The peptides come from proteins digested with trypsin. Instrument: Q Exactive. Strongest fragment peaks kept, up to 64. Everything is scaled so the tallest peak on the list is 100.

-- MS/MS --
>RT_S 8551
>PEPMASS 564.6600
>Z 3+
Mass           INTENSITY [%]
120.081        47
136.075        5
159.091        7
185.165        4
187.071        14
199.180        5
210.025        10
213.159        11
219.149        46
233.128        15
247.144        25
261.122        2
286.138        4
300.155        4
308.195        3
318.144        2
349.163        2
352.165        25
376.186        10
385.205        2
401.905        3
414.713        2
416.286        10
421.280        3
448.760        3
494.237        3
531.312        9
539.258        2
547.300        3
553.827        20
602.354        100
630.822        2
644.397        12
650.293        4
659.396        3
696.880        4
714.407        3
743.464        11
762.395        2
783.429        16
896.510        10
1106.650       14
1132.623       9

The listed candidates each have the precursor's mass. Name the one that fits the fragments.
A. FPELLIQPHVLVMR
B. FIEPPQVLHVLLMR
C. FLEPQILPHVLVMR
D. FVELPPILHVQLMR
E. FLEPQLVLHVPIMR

D, i.e. FVELPPILHVQLMR. b and y ions matched to peaks: 0 for A, 0 for B, 0 for C, 9 for D and 0 for E.

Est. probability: 0.99
Fragment assignments: 120.081 (Imm-F), 219.149 (a2), 247.144 (b2), 308.195 (int LPP), 376.186 (b3), 421.280 (int LPPI), 448.760 (y7++), 547.300 (y4), 553.827 (y9++), 602.354 (y10++), 714.407 (y12-H2O++), 783.429 (y6), 896.510 (y7), 1106.650 (y9)